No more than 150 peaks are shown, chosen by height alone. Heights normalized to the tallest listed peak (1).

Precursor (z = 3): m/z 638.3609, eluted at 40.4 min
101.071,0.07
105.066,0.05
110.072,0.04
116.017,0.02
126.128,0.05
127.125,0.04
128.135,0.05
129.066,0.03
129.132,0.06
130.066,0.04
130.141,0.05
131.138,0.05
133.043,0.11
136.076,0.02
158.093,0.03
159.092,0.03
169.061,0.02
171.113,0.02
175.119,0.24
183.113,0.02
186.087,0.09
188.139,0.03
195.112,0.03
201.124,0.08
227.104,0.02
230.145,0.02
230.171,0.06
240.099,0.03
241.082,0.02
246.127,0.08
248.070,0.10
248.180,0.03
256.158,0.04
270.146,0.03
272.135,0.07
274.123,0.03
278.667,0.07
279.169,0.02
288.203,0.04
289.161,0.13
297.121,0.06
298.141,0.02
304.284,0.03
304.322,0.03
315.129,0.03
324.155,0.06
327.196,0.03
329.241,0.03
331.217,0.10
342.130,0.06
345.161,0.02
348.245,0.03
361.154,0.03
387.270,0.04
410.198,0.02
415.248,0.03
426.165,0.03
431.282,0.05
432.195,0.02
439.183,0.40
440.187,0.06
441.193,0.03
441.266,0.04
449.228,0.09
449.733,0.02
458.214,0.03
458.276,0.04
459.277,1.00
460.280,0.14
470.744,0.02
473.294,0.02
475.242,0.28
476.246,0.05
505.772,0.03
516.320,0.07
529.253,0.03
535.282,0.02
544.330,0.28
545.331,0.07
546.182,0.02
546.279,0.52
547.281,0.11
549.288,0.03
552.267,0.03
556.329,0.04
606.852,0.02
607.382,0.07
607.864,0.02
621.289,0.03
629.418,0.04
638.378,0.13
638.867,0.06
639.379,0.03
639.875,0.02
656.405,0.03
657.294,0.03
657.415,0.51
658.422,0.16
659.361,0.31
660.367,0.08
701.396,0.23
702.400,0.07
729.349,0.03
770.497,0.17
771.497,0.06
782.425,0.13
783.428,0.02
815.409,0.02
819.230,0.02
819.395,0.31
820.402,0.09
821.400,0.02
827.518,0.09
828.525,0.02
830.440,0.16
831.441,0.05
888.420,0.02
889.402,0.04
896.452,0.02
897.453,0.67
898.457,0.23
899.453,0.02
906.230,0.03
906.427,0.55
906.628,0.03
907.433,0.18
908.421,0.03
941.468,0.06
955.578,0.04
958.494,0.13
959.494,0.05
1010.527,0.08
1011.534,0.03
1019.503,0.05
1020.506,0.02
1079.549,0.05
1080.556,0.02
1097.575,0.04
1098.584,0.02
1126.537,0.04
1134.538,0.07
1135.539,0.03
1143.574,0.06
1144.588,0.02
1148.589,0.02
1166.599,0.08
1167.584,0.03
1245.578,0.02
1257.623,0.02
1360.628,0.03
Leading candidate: (tmt)-VSGALLGQQEGQEVLR
Certainty: high, 99%
Modified residues: a TMT 6/10/11-plex tag on the N-terminus | Error: +1.5 ppm | Share of listed intensity explained: 27% | Cleavages seen: 13 of 15 | Precursor neutral mass: 1912.061 Da
Interpreted peaks: 101.07: imm(Q), 126.13: reporter ion, 127.13: reporter ion, 128.14: reporter ion, 129.13: reporter ion, 130.14: reporter ion, 131.14: reporter ion, 158.09: y1-NH3, 175.12: y1, 230.17: tag ion, 288.20: y2, 297.12: internal-QEG-H2O, 315.13: internal-QEG, 329.24: b1, 387.27: y3, 470.74: y8-H2O^2, 473.29: b3, 516.32: y4, 544.33: b4, 545.33: b4 isotope, 629.42: a5, 657.42: b5, 658.42: b5 isotope, 701.40: y6, 702.40: y6 isotope, 770.50: b6, 771.50: b6 isotope, 827.52: b7, 828.53: b7 isotope, 830.44: y7, 831.44: y7 isotope, 941.47: y8-NH3, 955.58: b8, 958.49: y8, 959.49: y8 isotope, 1126.54: y10-NH3, 1143.57: y10
Looks chimeric with: (tmt)-TQPPEDISC(cam)IAWNR/3 at m/z 639.32, with 289.16: y2, 459.28: b2, 475.24: y3, 546.28: y4, 556.33: b3, 659.36: y5, 782.43: b5, 819.40: y6, 897.45: b6, 906.43: y7, 1097.58: b8, 1134.54: y9, 1360.63: y11

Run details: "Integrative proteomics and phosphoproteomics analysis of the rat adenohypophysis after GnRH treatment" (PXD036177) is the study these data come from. The biological material was derived from Rattus norvegicus. The sample: material: adenohypophysis; multiplexed conditions: negative control and GnRH (gonadorelin) treated. For digestion, trypsin was used. The spectra come from Q Exactive HF, and fragmentation was by HCD.